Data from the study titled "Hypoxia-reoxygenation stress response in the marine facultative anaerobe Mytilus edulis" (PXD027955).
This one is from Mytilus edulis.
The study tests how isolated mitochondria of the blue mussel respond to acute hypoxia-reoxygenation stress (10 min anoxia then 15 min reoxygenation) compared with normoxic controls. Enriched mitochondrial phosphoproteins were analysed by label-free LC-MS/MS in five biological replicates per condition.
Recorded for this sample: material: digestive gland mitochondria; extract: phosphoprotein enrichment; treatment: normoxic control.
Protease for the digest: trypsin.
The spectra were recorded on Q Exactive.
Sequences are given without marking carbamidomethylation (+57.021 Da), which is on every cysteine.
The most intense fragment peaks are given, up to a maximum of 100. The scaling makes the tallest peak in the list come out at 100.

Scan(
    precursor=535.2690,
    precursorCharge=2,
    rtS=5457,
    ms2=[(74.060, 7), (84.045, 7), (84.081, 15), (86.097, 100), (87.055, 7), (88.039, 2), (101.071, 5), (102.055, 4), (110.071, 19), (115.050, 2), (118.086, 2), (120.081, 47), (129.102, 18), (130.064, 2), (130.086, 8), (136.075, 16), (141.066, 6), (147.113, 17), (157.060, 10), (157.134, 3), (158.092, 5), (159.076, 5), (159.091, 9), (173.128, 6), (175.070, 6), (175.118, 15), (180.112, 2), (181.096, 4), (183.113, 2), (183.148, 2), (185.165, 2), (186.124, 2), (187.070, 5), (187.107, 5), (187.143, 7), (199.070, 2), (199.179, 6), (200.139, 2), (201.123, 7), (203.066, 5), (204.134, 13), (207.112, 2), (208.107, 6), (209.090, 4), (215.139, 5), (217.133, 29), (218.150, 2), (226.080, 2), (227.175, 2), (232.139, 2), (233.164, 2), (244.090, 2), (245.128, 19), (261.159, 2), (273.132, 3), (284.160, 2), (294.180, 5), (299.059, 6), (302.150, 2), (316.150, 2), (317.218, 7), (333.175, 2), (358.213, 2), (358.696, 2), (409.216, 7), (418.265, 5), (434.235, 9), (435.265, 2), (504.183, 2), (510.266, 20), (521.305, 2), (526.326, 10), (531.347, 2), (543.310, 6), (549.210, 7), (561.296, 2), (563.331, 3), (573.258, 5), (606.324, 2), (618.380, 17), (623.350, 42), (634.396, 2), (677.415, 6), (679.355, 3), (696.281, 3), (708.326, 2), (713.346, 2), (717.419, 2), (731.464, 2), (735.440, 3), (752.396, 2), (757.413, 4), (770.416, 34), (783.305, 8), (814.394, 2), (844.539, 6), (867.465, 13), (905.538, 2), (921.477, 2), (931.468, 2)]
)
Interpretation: SDPFLTFSR
How sure: 99%
Close rivals: none close
Modified residues: none
Formula: C49H72N12O15
Cleavages seen: 6 of 8
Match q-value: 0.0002
Protein: Nicotinic receptor-associated protein 1,Protein BONZAI 1,Protein BONZAI 2,Copine-5,Copine-8,Copine-1,Copine-2,Copine-A,Copine-4,Cop ine-9,Copine-7,Copine-6,Protein BONZAI 3,Copine-3 (MEDL_65607, A0A8S3V7M3)
Residues: 168-176
Order taken from the database: S1-D2, F7-S8
Explained peaks: y1 175.118; y3 409.216; y4 510.266; y5 623.350; y6 770.416; y7 867.465; y7++ 434.235; b2 203.066; y1-NH3 158.092; y2-NH3 245.128; y5-NH3 606.324; y6-H2O 752.396; a2 175.070; internal LT-CO 187.143; internal LT 215.139; internal FL-CO 233.164; internal FL 261.159; internal PFL 358.213; imm(T) 74.060; imm(L/I) 86.097; imm(D) 88.039; imm(F) 120.081